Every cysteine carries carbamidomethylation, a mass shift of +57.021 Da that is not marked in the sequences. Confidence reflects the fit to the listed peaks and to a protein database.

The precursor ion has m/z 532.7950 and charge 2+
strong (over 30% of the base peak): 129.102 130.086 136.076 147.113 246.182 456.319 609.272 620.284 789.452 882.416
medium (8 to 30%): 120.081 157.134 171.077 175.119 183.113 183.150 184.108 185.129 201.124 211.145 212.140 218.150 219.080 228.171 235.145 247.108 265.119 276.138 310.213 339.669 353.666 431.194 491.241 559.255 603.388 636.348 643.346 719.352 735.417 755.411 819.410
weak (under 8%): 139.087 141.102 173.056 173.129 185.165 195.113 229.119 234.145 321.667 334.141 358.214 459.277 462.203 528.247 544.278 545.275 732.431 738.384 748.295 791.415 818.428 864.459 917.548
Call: M[Oxidation]KGEFPLVK, very strong, 99%
Calculated monoisotopic mass: 1063.5736 Da; Mass error: +1.7 ppm; Share of listed intensity explained: 53%; Cleavages seen: 8 of 8; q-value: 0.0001; Protein: Ferritin-like protein (HMPREF0397_0956, D5RCM1); Protein positions: 60-68; Neutral mass: 1063.575 Da; Residues the ladder does not order: none
Fragment matches:
- 129.10: y1-H2O
- 147.11: y1
- 789.45: y7
- 456.32: y4
- 130.09: y1-NH3
- 609.27: b5
- 246.18: y2
- 212.14: b2-CH4SO
- 603.39: y5
- 819.41: b7
- 120.08: immonium F
- 310.21: int PLV
- 353.67: b6++
- 276.14: b2
- 431.19: int GEFP
- 755.41: b7-CH4SO
- 228.17: y2-H2O
- 917.55: y8
- 459.28: y8++
- 334.14: int GEF
- 545.28: b5-CH4SO
- 732.43: y6
- 358.21: int FPL
- 791.42: a7
- 462.20: b4

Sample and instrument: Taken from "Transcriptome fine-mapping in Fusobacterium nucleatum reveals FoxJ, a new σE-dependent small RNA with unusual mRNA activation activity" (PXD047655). Sample source (organism): Fusobacterium nucleatum subsp. nucleatum ATCC 23726. Recorded for this sample: strain: ATCC 23726; material: cells; genome: NZ_CP028109.1. The peptides come from proteins digested with trypsin. Measured on Orbitrap Fusion (HCD).